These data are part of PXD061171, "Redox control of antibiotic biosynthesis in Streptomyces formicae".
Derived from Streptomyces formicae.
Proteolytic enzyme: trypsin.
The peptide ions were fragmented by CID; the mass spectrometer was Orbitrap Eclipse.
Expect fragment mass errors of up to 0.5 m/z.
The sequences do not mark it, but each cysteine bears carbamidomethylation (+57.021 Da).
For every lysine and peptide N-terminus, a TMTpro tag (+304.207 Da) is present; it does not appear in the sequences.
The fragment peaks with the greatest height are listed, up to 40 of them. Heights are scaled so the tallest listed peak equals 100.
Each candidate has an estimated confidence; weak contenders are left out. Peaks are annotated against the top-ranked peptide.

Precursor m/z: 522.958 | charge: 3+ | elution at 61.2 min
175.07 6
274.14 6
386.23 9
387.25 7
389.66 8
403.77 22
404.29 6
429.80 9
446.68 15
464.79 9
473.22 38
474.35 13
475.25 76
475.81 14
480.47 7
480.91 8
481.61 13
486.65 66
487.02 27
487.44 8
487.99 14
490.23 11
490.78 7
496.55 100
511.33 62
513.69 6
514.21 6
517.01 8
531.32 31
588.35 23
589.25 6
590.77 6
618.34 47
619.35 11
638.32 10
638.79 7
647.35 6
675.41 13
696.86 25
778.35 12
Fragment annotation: 475.25: b6^2 or b2; 618.34: y6; 531.32: y5; 696.86: b11^2; 588.35: b3; 446.68: y8^2; 675.41: b4; 778.35: y7; 490.23: y9^2; 619.35: y6 13C; 638.32: b10-H2O^2; 389.66: y7^2; 517.01: precursor-H2O^3; 274.14: y2; 404.29: b1; 589.25: b3 13C; 514.21: y5-NH3; 175.07: y1; 590.77: b9^2
Hits:
1. VALSNCSGSLVR, confident
Modifications: only the fixed ones
Molecular formula: C59[13C]7H116N18[15N]2O21S
Calculated monoisotopic mass: 1565.8520 Da
Explained intensity: 42%
Cleavages seen: 9 of 11
Protein match: Serine protease (KY5_7358c, A0A291QLI5)
Position in protein: 60-71
Observed mass: 1565.852 Da
Specificity: one end was not made by the enzyme
Residues whose order the peaks leave open: A2-L3, G8-S9